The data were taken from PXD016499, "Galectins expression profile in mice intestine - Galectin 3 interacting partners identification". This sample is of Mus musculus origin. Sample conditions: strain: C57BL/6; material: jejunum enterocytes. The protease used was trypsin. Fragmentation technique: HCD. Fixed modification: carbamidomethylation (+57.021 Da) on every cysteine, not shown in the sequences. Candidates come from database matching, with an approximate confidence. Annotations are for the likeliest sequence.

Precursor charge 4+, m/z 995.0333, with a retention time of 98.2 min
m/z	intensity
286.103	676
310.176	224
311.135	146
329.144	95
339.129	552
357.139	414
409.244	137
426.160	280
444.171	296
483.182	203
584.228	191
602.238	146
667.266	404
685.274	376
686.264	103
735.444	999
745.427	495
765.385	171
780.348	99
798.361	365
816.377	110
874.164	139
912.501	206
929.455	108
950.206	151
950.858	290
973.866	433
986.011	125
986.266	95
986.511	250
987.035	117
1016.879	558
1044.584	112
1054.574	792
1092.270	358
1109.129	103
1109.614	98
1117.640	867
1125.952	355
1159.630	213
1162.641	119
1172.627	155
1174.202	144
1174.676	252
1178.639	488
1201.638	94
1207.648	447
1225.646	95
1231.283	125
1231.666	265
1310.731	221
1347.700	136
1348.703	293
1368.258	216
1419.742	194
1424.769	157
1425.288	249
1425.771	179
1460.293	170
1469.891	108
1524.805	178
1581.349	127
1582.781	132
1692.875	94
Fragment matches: 286.10 -> b3, 310.18 -> y2, 329.14 -> a4, 339.13 -> b4-H2O, 357.14 -> b4, 409.24 -> y3, 426.16 -> b5-H2O, 444.17 -> b5, 483.18 -> b6-H2O, 584.23 -> b7-H2O, 602.24 -> b7, 685.27 -> b8-H2O, 735.44 -> y12^2, 745.43 -> y19^3, 798.36 -> b9-H2O, 816.38 -> b9, 874.16 -> y22^3, 912.50 -> y23^3, 929.46 -> b10, 950.21 -> y24^3, 973.87 -> y25^3, 1016.88 -> y26^3, 1054.57 -> y27^3, 1092.27 -> y28^3, 1109.13 -> y19-NH3^2, 1117.64 -> y19^2, 1125.95 -> y29^3, 1159.63 -> y30^3, 1174.20 -> y20^2, 1178.64 -> y31^3, 1207.65 -> y32^3, 1310.73 -> y22^2, 1368.26 -> y23^2, 1424.77 -> y24^2, 1460.29 -> y25^2, 1469.89 -> y12, 1524.81 -> y26^2, 1581.35 -> y27^2
Ranking:
- [+26.0157]-DGSASGTTLLEALDCILPPTRPTDKPLRLPLQDVYK (toss-up, 40%)
- something else (toss-up, 60%)
Neutral mass: 3976.104 Da